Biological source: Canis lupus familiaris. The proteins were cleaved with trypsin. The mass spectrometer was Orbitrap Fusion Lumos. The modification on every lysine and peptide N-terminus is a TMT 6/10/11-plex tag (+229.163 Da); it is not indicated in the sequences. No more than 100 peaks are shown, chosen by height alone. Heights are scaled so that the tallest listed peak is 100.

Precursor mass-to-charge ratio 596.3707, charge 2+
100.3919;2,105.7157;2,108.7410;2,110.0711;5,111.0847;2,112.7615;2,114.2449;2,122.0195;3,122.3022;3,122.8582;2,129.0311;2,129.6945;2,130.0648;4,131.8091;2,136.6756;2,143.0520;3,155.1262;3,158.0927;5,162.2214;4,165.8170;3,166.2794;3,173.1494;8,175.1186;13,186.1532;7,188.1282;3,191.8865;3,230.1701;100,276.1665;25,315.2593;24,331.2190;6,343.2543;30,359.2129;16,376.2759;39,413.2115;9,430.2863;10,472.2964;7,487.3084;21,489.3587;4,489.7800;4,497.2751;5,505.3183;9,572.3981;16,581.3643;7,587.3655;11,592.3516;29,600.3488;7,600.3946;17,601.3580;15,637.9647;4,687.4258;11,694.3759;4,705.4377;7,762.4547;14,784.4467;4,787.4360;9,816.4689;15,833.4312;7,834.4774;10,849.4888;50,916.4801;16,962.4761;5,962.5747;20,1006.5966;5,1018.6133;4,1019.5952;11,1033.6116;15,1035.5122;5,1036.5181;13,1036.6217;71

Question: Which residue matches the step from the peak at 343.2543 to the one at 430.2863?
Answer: A residue mass of 87.0320, that of serine (S), matches the observed gap of 87.0320.

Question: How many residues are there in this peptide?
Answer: Its length is 7 residues.

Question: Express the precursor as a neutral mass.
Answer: From (m/z − 1.00728) × 2 we get 1190.727 Da.

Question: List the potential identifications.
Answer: LSGISEK
Match confidence: confident, 99%
Next best: -

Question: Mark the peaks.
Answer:
230.1701: cleaved tag
315.2593: a1
343.2543: b1
376.2759: y1
430.2863: b2
487.3084: b3
505.3183: y2
572.3981: a4
587.3655: p-18(2+)
592.3516: y3
600.3946: b4
687.4258: b5
705.4377: y4
762.4547: y5
816.4689: b6
849.4888: y6

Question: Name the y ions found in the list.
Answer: y1, y2, y3, y4, y5 and y6.